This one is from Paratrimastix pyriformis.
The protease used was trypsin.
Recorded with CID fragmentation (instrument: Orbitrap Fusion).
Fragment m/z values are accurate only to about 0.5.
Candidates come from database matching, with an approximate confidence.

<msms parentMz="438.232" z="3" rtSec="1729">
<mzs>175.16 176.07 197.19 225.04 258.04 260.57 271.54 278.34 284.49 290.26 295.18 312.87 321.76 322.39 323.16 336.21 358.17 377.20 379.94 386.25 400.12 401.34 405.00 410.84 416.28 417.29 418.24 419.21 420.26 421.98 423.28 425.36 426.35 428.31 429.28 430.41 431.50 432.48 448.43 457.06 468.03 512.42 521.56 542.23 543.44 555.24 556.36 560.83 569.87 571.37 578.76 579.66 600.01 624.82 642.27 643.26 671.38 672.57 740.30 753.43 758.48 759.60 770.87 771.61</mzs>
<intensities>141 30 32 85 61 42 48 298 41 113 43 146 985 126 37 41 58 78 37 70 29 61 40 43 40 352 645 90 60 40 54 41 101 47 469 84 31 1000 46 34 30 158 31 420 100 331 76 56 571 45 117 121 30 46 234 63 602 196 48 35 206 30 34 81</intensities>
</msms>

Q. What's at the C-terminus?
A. Arginine, R.

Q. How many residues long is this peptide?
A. The peptide is 9 residues long.

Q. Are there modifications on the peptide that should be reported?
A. Yes. Mods: a TMT 6/10/11-plex tag on the N-terminus.

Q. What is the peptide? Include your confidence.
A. (+229.16)-QALESHQDR
Confidence: 99%

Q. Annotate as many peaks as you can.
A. {"y1": 175.16, "y4(2+)": 278.34, "y2": 290.26, "y5(2+)": 321.76, "b4(2+)": 336.21, "b1": 358.17, "y6(2+)": 386.25, "y3": 418.24, "y3+i": 419.21, "b2": 429.28, "b2+i": 430.41, "parent-18(3+)": 432.48, "b7(2+)": 512.42, "b3": 542.23, "y4": 555.24, "y4+i": 556.36, "b8(2+)": 569.87, "y5": 642.27, "y5+i": 643.26, "b4": 671.38, "b4+i": 672.57, "b5": 758.48, "b5+i": 759.60}

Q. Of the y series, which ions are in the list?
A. y1, y2, y3, y4, y5 and y6.